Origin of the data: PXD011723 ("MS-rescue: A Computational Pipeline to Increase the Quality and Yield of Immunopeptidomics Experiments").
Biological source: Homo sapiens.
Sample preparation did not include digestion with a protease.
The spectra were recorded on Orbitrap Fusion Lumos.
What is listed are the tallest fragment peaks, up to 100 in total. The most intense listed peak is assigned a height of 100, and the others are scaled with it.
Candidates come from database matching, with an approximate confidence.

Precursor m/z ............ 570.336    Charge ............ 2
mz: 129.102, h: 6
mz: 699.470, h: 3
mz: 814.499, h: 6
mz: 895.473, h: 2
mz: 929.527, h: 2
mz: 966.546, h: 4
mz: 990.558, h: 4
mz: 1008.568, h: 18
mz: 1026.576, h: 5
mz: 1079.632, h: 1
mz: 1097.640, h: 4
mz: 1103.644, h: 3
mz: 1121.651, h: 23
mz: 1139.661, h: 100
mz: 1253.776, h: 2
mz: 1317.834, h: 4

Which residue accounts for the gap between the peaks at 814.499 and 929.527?
The step is 115.028; aspartate (D) has residue mass 115.027 and matches it.

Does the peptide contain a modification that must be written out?
No reportable modification.

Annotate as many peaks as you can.
699.47 → y(5)
814.50 → y(6) +D
929.53 → y(7) +D
1026.58 → y(8) +P
1008.57 → b(8)
990.56 → b(8)-H2O
1139.66 → precursor

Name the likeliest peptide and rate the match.
- LPDDVRRRL (99%)

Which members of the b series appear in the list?
b8.

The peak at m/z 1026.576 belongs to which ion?
The ion at m/z 1026.576 is y(8), corresponding to the last 8 residues (PDDVRRRL), charge 1+.

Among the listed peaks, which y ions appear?
y5, y6, y7 and y8.